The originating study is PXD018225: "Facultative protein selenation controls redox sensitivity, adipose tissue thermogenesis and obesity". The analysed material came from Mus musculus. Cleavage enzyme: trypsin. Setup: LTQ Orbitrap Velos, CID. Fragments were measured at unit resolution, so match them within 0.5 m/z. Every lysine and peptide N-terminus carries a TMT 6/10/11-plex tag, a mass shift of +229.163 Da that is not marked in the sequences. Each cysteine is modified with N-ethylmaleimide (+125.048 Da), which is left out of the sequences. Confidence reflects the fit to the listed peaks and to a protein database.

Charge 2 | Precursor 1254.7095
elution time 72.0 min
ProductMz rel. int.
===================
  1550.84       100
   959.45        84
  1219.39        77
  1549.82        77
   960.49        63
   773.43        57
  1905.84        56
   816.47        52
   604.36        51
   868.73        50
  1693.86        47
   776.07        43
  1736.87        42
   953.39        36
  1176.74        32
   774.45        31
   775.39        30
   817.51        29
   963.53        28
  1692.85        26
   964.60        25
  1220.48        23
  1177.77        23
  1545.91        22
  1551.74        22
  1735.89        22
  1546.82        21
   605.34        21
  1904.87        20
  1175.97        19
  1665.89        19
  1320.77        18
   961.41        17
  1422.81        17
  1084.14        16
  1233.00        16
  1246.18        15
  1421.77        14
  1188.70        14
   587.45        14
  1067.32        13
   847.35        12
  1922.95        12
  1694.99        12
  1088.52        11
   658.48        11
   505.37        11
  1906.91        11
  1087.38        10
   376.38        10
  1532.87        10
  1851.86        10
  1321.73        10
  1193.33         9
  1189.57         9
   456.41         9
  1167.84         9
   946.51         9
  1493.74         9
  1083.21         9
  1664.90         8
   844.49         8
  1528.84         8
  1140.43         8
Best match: ILMADADGATKFPDVEK
Estimated confidence: firm, 99%
Intensity explained: 49%
Protein match: Dolichyl-phosphate beta-glucosyltransferase (Alg5, Q9DB25)
Organism: Mus musculus
Order not shown by the fragments: I1-L2, G8-A9, P13-D14
Fragment annotation: 376.38 = y1, 505.37 = y2, 604.36 = y3, 816.47 = y5, 963.53 = y6, 1320.77 = y7, 1421.77 = y8, 1549.82 = y10, 1664.90 = y11, 1735.89 = y12, 868.73 = y12++, 456.41 = b2, 587.45 = b3, 658.48 = b4, 773.43 = b5, 844.49 = b6, 959.45 = b7, 1188.70 = b10, 1545.91 = b11, 1692.85 = b12, 946.51 = y6-NH3, 1532.87 = y10-NH3, 1528.84 = b11-NH3, 605.34 = y3 M+1, 774.45 = b5 M+1, 817.51 = y5 M+1, 960.49 = b7 M+1, 1189.57 = b10 M+1, 1321.73 = y7 M+1, 1546.82 = b11 M+1